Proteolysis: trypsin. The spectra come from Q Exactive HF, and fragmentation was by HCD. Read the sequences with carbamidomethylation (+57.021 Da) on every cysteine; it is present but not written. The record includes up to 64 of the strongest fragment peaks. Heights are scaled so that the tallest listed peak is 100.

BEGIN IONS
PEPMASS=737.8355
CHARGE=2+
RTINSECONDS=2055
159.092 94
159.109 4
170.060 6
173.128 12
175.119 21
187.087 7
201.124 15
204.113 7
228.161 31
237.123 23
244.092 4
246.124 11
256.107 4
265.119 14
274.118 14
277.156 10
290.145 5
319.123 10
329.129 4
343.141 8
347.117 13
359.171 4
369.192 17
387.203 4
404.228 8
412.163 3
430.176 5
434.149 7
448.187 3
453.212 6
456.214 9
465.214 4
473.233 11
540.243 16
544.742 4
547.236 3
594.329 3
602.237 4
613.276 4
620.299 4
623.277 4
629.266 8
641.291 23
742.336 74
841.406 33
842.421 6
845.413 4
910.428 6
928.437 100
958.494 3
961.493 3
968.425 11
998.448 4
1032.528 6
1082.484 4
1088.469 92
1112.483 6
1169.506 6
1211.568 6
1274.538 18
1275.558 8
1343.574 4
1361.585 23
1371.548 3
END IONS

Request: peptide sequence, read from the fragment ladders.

The precursor is at m/z 737.8355, its charge is 2+, and its neutral mass is 1473.656 Da.

y ladder (C-terminus first), start = water + proton (19.018):
y1 175.119: +156.101 = R
y2 290.145: +115.026 = D
y3 453.212: +163.067 = Y
y4 540.243: +87.031 = S
y5 641.291: +101.048 = T
y6 742.336: +101.045 = T
y7 841.406: +99.070 = V
y8 928.437: +87.031 = S
y9 1088.469: +160.032 = C(+57.02)
y10 1274.538: +186.069 = W
y11 1361.585: +87.047 = S
What is left from the last y ion to MH+: 113.08 = L/I

We read the b series from the N-terminus, starting from a proton (1.007):
b2 201.124: +200.117 = a gap that may be L/I + S, or T + V (this step gives no order)
b3 387.203: +186.079 = W
b4 547.236: +160.033 = C(+57.02)

Peptide match ISWCSVTTSYDR; calc. mass 1473.656 Da. The steps do not tell L from I, so the letters chosen there are not shown by the ladders.

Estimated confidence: confident
Interpreted peaks:
175.12,y1
290.15,y2
453.21,y3
540.24,y4
641.29,y5
742.34,y6
841.41,y7
928.44,y8
1088.47,y9
544.74,y9^2+
1274.54,y10
1361.59,y11
201.12,b2
387.20,b3
547.24,b4
623.28,y5-H2O
910.43,y8-H2O
456.21,y8-NH3^2+
629.27,y10-NH3^2+
1343.57,y11-H2O
369.19,b3-H2O
173.13,a2
246.12,internal SW-CO
256.11,internal SW-H2O
274.12,internal SW
319.12,internal WC-CO
347.12,internal WC
434.15,internal SWC
448.19,internal CSVT
159.09,W immonium